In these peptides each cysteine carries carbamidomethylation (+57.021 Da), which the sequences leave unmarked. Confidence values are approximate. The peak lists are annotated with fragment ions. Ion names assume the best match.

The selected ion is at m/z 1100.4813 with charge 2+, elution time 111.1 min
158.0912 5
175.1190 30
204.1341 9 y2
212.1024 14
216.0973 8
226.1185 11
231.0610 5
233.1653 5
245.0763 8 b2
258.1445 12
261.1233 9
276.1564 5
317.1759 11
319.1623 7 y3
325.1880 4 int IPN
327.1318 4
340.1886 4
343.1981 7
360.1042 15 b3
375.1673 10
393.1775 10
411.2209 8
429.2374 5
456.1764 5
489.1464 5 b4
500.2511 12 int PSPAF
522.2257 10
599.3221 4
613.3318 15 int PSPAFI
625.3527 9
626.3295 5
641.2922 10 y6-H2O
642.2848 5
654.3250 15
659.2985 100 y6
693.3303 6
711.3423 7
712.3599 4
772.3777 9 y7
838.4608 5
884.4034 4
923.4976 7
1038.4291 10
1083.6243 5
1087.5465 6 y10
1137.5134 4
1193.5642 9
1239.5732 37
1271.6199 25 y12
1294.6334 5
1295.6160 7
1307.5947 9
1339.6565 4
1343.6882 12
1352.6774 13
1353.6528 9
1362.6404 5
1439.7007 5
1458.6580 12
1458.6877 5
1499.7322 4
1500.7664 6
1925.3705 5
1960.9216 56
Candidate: (+42.01)-SDDEQSPQPSPAFIPNEDGK (strong)
Elemental formula: C93H138N24O38; Calculated monoisotopic mass: 2198.9604 Da; Error: -5.6 ppm; Intensity explained: 32%; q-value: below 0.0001; Protein match: Troponin t, invertebrate, putative (A0A3Q0KTQ3); Observed mass: 2198.948 Da; Order taken from the database: S1-D2, Q5-Q8, P9-S10, P11-F13, P15-E17, G19-K20

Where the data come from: Source species: Schistosoma mansoni. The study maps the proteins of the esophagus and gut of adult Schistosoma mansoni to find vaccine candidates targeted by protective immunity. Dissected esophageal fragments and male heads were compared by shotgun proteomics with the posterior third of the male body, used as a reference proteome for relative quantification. Experimental condition: material: male posterior third (back end); time: adult, 45 days after mouse infection; sex: male. Proteins were digested with trypsin.